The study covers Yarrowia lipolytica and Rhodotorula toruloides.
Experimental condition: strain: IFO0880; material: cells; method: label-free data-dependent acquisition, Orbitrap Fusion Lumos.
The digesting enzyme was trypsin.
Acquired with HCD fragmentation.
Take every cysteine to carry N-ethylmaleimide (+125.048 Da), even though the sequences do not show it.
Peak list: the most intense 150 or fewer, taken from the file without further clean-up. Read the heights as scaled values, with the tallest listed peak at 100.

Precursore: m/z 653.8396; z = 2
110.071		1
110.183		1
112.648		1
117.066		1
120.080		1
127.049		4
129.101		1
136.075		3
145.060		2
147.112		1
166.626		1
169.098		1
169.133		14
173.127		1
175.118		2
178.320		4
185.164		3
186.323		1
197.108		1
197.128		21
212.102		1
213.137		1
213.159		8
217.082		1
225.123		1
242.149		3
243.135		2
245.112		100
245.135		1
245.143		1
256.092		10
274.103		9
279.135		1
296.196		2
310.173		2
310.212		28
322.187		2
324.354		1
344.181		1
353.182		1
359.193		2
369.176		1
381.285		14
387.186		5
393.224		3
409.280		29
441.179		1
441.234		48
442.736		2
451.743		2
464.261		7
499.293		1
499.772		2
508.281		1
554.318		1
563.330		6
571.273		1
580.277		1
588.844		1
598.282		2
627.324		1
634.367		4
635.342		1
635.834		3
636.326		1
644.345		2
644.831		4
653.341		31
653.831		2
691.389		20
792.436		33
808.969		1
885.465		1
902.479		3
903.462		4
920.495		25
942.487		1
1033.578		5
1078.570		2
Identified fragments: 175.12 y1 +R; 322.19 y2 +F; 393.22 y3 +A; 464.26 y4 +A; 563.33 y5 +V; 634.37 y6 +A; 691.39 y7 +G; 792.44 y8 +T; 920.50 y9 +Q; 1033.58 y10 +L; 145.06 b2 +GS; 274.10 b3 +E; 387.19 b4 +L; 902.48 y9-H2O; 903.46 y9-NH3; 451.74 y9-H2O^2; 127.05 b2-H2O; 256.09 b3-H2O; 369.18 b4-H2O; 598.28 b6-H2O; 117.07 a2; 359.19 a4; 644.83 precursor-H2O^2; 242.15 int. AVA; 120.08 imm F
Match: GSELQTGAVAAFR
Confidence: confident
PTMs: none; Chemical formula: C56H91N17O19; Calculated mass: 1305.6677 Da; Mass error: -2.3 ppm; Share of listed intensity explained: 31%; Cleavages seen: 11 of 12; Measured neutral mass: 1305.665 Da; Order taken from the database: G1-S2